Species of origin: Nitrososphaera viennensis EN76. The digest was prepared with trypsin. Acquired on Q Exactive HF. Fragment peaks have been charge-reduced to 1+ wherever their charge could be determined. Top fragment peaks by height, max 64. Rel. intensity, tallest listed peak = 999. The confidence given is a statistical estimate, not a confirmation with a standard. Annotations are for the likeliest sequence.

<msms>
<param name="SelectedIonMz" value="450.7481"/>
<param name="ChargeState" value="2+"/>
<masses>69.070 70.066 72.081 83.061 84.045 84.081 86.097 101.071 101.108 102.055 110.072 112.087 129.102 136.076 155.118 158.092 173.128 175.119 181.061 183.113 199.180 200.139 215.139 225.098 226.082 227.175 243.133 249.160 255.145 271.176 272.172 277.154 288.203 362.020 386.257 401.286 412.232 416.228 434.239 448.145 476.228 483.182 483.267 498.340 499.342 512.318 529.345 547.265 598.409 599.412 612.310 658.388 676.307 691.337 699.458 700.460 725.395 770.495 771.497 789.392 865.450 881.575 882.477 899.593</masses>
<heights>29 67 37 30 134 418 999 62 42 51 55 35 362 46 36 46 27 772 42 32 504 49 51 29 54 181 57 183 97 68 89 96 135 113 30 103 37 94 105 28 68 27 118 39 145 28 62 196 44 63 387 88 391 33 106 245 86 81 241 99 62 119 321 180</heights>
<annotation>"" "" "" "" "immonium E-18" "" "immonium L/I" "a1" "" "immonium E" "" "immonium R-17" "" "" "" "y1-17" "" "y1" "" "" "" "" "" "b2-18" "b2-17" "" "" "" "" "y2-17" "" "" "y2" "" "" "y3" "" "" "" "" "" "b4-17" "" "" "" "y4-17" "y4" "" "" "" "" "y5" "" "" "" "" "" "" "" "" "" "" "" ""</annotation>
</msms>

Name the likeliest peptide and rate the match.
QNEQLIR, near certain

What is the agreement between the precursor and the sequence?
Using the theoretical m/z of 450.7485, one obtains an error of -0.9 ppm.

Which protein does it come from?
histidine kinase (NVIE_005590, A0A060HDF3), residues 317 to 323.

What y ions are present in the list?
y1, y2, y3, y4 and y5.

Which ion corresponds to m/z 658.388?
At m/z 658.388: y5, corresponding to the last 5 residues (EQLIR), charge 1+.